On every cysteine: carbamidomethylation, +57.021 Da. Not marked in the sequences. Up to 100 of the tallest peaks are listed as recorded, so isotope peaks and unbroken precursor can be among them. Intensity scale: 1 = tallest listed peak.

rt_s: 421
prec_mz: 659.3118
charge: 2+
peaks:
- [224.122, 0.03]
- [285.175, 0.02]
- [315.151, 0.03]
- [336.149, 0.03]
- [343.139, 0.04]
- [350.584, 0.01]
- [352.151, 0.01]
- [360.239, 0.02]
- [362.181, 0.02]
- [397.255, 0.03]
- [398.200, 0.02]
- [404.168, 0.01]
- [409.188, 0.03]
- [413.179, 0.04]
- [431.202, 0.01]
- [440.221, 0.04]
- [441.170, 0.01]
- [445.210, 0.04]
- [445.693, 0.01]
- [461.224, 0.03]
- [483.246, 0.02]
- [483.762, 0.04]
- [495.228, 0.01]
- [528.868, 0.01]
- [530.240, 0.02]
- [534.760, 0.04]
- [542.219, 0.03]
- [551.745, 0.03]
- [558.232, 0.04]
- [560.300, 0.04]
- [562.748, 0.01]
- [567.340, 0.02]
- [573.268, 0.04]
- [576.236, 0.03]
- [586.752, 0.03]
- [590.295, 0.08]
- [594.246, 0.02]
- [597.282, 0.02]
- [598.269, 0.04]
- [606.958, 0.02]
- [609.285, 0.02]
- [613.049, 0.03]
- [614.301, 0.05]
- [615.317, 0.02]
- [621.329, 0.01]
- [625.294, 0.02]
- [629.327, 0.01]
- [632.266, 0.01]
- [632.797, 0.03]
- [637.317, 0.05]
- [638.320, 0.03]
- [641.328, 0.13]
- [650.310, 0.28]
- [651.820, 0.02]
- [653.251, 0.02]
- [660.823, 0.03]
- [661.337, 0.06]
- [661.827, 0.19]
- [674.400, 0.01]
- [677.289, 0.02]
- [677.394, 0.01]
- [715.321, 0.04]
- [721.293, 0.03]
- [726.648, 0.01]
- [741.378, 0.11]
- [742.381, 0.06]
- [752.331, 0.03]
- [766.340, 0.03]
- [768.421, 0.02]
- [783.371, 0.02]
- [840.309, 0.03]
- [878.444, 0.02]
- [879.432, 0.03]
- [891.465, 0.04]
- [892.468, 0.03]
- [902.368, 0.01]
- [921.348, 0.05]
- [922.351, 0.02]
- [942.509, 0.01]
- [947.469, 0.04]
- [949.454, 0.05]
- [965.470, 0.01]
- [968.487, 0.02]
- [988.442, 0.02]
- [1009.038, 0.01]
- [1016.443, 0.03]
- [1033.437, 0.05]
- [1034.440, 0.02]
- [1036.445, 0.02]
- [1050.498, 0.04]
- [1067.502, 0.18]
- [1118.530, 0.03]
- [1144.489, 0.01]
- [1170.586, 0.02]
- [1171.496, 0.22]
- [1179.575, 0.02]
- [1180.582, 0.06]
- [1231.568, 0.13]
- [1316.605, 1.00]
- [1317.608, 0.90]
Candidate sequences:
1. SYTSHTN(+0.98)EIHK (0.80)
Labelled peaks: 352.15 [b3] | 397.26 [y3] | 440.22 [y7²⁺] | 441.17 [int(SHTN(+0.98))] | 558.23 [b5-H2O] | 576.24 [b5] | 641.33 [y5] | 650.31 [parent-H2O²⁺] | 677.29 [b6] | 879.43 [y7] | 921.35 [b8] | 922.35 [b8 isotope] | 949.45 [y8-NH3] | 1016.44 [b9-H2O] | 1050.50 [y9-NH3] | 1067.50 [y9] | 1171.50 [b10] | 1317.61 [parent]

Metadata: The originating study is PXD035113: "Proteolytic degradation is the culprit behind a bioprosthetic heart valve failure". Taxonomy: Homo sapiens. Protease used: trypsin. The instrument was maXis.